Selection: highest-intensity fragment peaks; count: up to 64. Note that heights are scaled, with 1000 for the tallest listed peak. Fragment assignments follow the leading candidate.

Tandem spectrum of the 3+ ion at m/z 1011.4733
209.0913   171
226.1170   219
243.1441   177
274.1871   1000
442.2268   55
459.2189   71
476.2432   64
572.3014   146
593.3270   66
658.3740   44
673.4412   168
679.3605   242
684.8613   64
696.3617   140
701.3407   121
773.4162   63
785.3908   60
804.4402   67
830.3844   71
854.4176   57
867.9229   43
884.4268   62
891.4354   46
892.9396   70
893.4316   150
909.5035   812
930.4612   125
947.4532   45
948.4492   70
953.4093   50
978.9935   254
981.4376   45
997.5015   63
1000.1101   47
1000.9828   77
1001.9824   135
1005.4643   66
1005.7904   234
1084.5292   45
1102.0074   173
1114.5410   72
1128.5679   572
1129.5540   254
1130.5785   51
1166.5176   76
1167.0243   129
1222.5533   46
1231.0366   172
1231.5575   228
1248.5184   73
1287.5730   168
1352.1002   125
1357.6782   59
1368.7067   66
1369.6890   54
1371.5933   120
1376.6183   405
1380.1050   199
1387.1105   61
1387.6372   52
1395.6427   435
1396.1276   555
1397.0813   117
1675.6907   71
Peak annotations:
  274.1871 y2
  476.2432 y4
  930.4612 y8
  1128.5679 y10
  679.3605 y12++
  785.3908 y14++
  892.9396 y16++
  1000.9828 y18++
  1102.0074 y20++
  1166.5176 y21++
  1231.0366 y22++
  1287.5730 y23++
  1352.1002 y24++
  1395.6427 y25++
  243.1441 b2
  459.2189 b4
  572.3014 b5
  701.3407 b6
  830.3844 b7
  1248.5184 b11
  1675.6907 b15
  1380.1050 b25++
  884.4268 y16-NH3++
  1222.5533 y22-NH3++
  1387.1105 y25-NH3++
  226.1170 b2-NH3
  1371.5933 b25-NH3++
  1005.4643 parent-H2O+++
  1005.7904 parent-NH3+++
  442.2268 int PDTK
  1167.0243 y21++ 13C
Call: NKSELEESDTDQSPDTKPTPNKDSDVR
Confidence: confident, 99%
Competing matches: none in contention
Modified residues: none; Precursor mass error: +4.2 ppm; Bond coverage: 14 of 26; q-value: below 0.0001

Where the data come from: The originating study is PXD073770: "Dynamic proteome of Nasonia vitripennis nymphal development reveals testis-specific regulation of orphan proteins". Biological source: Nasonia vitripennis. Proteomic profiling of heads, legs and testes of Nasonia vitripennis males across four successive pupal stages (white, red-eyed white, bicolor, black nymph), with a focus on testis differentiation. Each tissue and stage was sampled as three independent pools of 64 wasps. The proteins underwent trypsin digestion. Measurements were performed with Q Exactive HF as the instrument.